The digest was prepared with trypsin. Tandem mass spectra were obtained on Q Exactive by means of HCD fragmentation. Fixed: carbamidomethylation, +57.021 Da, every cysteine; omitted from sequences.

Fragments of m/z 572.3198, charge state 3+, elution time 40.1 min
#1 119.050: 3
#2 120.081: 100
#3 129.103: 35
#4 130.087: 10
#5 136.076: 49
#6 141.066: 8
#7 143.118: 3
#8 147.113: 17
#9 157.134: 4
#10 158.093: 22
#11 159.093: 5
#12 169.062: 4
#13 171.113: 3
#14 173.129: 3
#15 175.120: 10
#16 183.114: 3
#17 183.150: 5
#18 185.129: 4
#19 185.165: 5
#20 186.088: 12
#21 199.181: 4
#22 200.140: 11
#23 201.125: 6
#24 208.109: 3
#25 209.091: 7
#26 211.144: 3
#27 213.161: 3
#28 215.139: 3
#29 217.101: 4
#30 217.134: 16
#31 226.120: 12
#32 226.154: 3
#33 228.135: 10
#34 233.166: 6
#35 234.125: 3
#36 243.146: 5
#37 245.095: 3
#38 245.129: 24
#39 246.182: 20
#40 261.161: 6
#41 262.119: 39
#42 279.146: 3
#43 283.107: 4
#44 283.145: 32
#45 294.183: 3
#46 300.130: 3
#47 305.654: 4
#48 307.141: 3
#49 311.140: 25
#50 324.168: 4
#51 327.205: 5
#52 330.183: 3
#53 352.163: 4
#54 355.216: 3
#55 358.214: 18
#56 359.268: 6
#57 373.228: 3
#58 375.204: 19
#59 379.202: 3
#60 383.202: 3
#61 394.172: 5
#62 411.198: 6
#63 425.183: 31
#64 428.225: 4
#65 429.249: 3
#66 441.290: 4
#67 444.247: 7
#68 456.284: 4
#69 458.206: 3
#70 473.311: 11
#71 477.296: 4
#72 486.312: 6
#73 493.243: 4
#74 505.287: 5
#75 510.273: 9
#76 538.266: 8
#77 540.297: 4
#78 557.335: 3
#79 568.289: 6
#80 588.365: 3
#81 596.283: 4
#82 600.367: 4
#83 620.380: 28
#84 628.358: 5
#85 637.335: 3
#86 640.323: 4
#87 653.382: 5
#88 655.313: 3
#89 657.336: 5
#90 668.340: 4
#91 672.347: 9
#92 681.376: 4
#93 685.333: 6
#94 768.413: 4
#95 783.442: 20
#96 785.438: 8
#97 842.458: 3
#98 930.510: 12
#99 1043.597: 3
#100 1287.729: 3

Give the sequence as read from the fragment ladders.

The precursor at m/z 572.3198 with charge 3+ has a neutral mass of 1713.938 Da.

y ladder, read from the C-terminal end, beginning with water plus a proton (19.018):
y1 147.113: +128.095 = K
y2 246.182: +99.069 = V
y3 359.268: +113.086 = L/I
y4 473.311: +114.043 = N
y5 620.380: +147.069 = F
y6 783.442: +163.062 = Y
y7 930.510: +147.068 = F
y8 1043.597: +113.087 = L/I
y10 1287.729: +244.132 = tentatively F + P, or L/I + M, order unknown
Taking the last y ion from MH+ leaves 427.22 = an unassigned stretch

Start at 1.007 (a proton) and follow the b series from the N-terminus:
b2 186.088: +185.081 = tentatively A + N, or G + Q, order unknown
b3 300.130: +114.042 = N
b4 428.225: +128.095 = K
b6 672.347: +244.122 = tentatively F + P, or L/I + M, order unknown
b7 785.438: +113.091 = L/I

The steps fix [185.081 Da]NK[244.122 Da]LFYFNLVK, where a mass stands for residues that they leave open. Leu and Ile weigh the same, so both are written L.

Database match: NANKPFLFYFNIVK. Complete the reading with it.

NA accounts for the 185.081 gap (calc. 185.080).
PF accounts for the 244.122 gap (calc. 244.121).
Its calculated mass is 1713.924 Da, and the precursor gives 1713.938.

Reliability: 99%
Fragment assignments: 120.08 (immonium F), 129.10 (y1-H2O+), 130.09 (y1-NH3+), 136.08 (immonium Y), 147.11 (y1+), 158.09 (a2+), 169.06 (b2-NH3+), 186.09 (b2+), 246.18 (y2+), 283.11 (b3-NH3+), 300.13 (b3+), 327.21 (internal NIV), 358.21 (internal PFL), 359.27 (y3+), 373.23 (internal KPF), 375.20 (internal FNI), 411.20 (b4-NH3+), 425.18 (internal YFN), 428.23 (b4+), 456.28 (y4-NH3+), 458.21 (internal FYF), 473.31 (y4+), 486.31 (internal KPFL), 505.29 (internal PFLF), 538.27 (internal YFNI), 620.38 (y5+), 655.31 (b6-NH3+), 672.35 (b6+), 768.41 (b7-NH3+), 783.44 (y6+), 785.44 (b7+), 930.51 (y7+), 1043.60 (y8+), 1287.73 (y10+)